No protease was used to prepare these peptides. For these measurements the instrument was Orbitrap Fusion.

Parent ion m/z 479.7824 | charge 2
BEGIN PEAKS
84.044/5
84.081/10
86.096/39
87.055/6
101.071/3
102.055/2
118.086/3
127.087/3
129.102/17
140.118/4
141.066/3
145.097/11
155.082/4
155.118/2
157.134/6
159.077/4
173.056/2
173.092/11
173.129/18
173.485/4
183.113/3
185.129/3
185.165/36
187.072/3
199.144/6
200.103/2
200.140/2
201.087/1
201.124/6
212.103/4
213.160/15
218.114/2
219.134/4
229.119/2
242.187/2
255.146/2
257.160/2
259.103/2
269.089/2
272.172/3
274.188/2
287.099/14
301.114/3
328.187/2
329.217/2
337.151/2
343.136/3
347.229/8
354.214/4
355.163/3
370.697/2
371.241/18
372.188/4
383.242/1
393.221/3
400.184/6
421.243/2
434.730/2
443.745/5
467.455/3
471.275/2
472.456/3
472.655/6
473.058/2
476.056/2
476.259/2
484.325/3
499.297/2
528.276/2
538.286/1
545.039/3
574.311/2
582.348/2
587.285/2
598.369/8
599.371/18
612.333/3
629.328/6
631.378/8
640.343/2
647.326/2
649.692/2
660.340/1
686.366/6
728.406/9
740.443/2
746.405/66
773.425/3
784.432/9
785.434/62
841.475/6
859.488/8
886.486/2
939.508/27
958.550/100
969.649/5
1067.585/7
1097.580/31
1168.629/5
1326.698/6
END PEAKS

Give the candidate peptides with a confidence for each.
1) IVDGNLKSI [fairly confident]
2) VLDNIKSAV [doubtful]
Another sequence also explains some of the peaks.

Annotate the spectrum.
84.081 [imm(K-NH3)], 86.096 [imm(L/I)], 87.055 [imm(N)], 185.165 [a2], 201.124 [y2-H2O], 213.160 [b2], 219.134 [y2], 287.099 [int DGN], 328.187 [b3], 329.217 [y3-H2O], 347.229 [y3], 400.184 [int DGNL], 612.333 [b6], 631.378 [y6], 746.405 [y7]
Probably co-isolated: ATGENLPRV (2+), giving 118.086 [y1], 173.092 [b2], 274.188 [y2], 371.241 [y3], 484.325 [y4], 598.369 [y5], 784.432 [y7]